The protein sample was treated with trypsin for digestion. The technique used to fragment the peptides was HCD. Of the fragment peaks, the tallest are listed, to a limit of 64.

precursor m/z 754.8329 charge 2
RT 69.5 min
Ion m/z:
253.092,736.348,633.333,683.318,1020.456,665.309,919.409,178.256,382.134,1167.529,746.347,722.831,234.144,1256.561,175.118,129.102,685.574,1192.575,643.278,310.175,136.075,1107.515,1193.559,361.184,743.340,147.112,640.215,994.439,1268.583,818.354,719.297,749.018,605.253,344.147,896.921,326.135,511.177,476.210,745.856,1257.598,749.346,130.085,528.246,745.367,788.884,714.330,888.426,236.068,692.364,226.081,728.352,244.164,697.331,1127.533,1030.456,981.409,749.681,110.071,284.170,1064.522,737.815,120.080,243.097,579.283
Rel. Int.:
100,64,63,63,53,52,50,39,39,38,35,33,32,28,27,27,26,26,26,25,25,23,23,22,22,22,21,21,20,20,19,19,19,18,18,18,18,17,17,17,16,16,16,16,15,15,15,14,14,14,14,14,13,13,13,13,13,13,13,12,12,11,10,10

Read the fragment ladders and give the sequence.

Since the precursor at m/z 754.8329 has charge 2+, its neutral mass is 1507.651 Da.

y-ion series, C-terminus onward, starting at 19.018 (water plus a proton):
y1 147.112: +128.094 = K
y2 310.175: +163.063 = Y
y4 528.246: +218.071 = tentatively A + M(+15.99), or M + S, order unknown
y5 643.278: +115.032 = D
y? 1127.533: +484.255 = an unread stretch
y? 1256.561: +129.028 = E
Last y -> MH+ (whole peptide): 252.10 = tentatively D + H, order unknown

b ions in order from the N-terminus, measured from a proton (1.007):
b2 253.092: +252.085 = tentatively D + H, order unknown
b3 382.134: +129.042 = E
b4 511.177: +129.043 = E
b5 640.215: +129.038 = E
b? 981.409: +341.194 = an unread stretch

The complement of y 643.278 lies 226.17 from b 640.215: possibly L/I + L/I

Sequence with mass gaps: [252.085]EEE[226.17]D[218.071]YK.

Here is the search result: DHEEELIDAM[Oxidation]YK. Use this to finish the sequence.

252.085 Da is DH, whose residues add up to 252.086.
226.17 Da is LI, whose residues add up to 226.168.
218.071 Da is AM[Oxidation], whose residues add up to 218.073.
Total: 1507.650 Da calculated, 1507.651 Da from the precursor.

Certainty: confident
Labelled peaks: {"110.071": "immonium H", "129.102": "y1-H2O", "130.085": "y1-NH3", "136.075": "immonium Y", "147.112": "y1", "253.092": "b2", "310.175": "y2", "382.134": "b3", "511.177": "b4", "528.246": "y4", "640.215": "b5", "643.278": "y5", "722.831": "prec-CH4SO++", "981.409": "b8", "1127.533": "y9", "1192.575": "y10-CH4SO", "1256.561": "y10"}